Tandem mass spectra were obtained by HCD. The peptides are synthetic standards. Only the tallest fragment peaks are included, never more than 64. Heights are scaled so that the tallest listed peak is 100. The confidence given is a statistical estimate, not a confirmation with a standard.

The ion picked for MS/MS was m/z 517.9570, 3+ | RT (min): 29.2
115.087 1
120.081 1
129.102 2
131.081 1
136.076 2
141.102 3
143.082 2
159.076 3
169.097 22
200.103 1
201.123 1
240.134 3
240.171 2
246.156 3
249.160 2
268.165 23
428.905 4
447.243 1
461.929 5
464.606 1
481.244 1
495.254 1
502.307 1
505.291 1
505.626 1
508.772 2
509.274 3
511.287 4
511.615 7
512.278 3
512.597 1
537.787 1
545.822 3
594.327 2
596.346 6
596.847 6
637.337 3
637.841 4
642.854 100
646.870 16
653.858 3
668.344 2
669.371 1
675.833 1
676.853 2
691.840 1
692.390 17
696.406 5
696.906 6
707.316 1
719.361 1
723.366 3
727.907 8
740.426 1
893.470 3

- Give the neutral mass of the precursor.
  Neutral mass: 1550.849 Da; formula: (m/z − 1.00728) × 3.

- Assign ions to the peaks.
  m/z 246.156: y2
m/z 481.244: y9++
m/z 537.787: y10++
m/z 594.327: y11++
m/z 642.854: y12++
m/z 428.905: y12+++
m/z 692.390: y13++
m/z 461.929: y13+++
m/z 727.907: y14++
m/z 169.097: b2
m/z 268.165: b3
m/z 653.858: b13++
m/z 141.102: a2
m/z 240.171: a3
m/z 512.278: p-NH3+++

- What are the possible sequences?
  PAVPLLTQRGSGEAR, probability 99%